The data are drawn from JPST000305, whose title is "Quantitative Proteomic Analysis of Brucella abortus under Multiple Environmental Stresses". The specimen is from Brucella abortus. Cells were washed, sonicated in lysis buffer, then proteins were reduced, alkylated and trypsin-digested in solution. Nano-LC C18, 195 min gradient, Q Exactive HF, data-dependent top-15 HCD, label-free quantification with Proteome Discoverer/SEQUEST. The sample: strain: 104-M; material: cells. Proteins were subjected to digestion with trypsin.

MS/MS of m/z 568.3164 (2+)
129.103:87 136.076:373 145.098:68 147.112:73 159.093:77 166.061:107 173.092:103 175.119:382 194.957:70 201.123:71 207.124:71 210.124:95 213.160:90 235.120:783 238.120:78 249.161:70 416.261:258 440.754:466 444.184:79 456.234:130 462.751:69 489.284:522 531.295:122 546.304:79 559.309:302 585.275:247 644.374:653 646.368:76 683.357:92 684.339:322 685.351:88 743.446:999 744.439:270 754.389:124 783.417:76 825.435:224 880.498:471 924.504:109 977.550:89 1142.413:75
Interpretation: GTPHVLDQIR (confidence 99%)
Modifications: none
Chemical formula: C49H82N16O15
Matched intensity: 62%
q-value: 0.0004
From protein: Acetolactate synthase small subunit (ilvN, Q57CB9)
Protein positions: 74-83
Neutral mass: 1134.618 Da
Stretches of unproven order: G1-T2, Q8-I9
What each peak is: {"y1": 175.119, "y3": 416.261, "y4": 531.295, "y5": 644.374, "y6": 743.446, "y7": 880.498, "y7++": 440.754, "y8": 977.550, "y8++": 489.284, "b3-H2O": 238.120, "p-H2O++": 559.309, "int. PH-CO": 207.124, "int. VL": 213.160, "int. PH": 235.120}